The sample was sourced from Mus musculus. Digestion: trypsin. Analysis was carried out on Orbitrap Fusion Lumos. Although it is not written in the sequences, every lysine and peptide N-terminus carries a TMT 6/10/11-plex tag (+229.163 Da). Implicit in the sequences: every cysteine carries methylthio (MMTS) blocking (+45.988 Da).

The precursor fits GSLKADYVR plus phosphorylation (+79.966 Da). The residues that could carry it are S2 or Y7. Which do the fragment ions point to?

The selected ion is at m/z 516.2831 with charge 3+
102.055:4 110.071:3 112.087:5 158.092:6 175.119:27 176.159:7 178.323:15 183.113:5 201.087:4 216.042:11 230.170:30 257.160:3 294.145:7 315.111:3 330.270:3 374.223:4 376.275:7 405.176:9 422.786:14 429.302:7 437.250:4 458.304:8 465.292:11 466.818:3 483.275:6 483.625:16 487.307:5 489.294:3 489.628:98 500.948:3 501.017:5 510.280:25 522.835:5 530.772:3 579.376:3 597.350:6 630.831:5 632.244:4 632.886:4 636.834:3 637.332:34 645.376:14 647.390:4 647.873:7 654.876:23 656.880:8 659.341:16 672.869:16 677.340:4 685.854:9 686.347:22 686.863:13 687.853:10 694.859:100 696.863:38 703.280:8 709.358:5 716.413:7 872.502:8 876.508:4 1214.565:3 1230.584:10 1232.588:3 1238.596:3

The ions b4²⁺ at 422.786, b5²⁺ at 458.304 and y5 at 703.280 fit Y7 and not S2. GSLKADY[Phospho]VR, with Y7 as the site.

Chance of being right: 0.99
Matched peaks:
y1: 175.119
y4: 632.244
y5: 703.280
y6²⁺: 530.772
y8²⁺: 630.831
b2: 374.223
b3: 487.307
b4²⁺: 422.786
b5²⁺: 458.304
b7²⁺: 637.332
b8²⁺: 686.863
y1-NH3: 158.092
y2-NH3: 257.160
precursor-H3PO4³⁺: 483.625
precursor-H2O³⁺: 510.280
imm(R-NH3): 112.087
imm(Y(ph)): 216.042
whole tag: 230.170